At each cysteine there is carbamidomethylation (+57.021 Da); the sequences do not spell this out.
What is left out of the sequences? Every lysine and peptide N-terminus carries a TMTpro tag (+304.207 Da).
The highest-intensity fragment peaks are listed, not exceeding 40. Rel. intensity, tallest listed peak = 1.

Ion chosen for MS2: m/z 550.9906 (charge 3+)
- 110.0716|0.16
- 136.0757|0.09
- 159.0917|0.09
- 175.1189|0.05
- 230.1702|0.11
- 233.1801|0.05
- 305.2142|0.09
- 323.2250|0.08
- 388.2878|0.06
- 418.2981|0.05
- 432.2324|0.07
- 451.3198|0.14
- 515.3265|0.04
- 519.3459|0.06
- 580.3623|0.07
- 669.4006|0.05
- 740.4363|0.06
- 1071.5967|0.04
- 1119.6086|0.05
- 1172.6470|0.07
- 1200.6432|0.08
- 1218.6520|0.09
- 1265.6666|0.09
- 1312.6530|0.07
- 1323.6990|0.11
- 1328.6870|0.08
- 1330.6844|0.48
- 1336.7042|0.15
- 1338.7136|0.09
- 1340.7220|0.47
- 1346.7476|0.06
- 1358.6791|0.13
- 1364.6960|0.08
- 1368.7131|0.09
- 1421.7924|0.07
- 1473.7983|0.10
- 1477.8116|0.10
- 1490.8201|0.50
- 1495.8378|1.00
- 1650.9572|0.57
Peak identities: 159.0917 [Imm-W], 305.2142 [cleaved tag], 451.3198 [y1], 515.3265 [b2-NH3], 580.3623 [y2], 669.4006 [b4-NH3], 740.4363 [b5-NH3], 1071.5967 [b7], 1119.6086 [y7], 1172.6470 [a8], 1200.6432 [b8], 1650.9572 [p]
Sequences that fit:
#1 ARPGAWQEK | 90%
Calculated mass: 1649.9499 Da | Precursor error: +0.1 ppm | Matched intensity: 23% | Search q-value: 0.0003 | From protein: Uncharacterized protein LOC103050285 (LOC103050285, A0A9F2RES3) | Position in protein: 53-61 | Residues the ladder does not order: A1-R2, P3-Q7

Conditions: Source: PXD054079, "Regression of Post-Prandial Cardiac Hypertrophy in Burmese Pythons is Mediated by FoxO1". Source organism: Python bivittatus. Recorded for this sample: material: heart ventricle tissue; mixed: pooled feeding timepoints (TMT multiplex). Digestion protease: trypsin. The data come from Q Exactive HF-X. Fragment m/z values are singly charged equivalents where a charge could be assigned, and as recorded otherwise.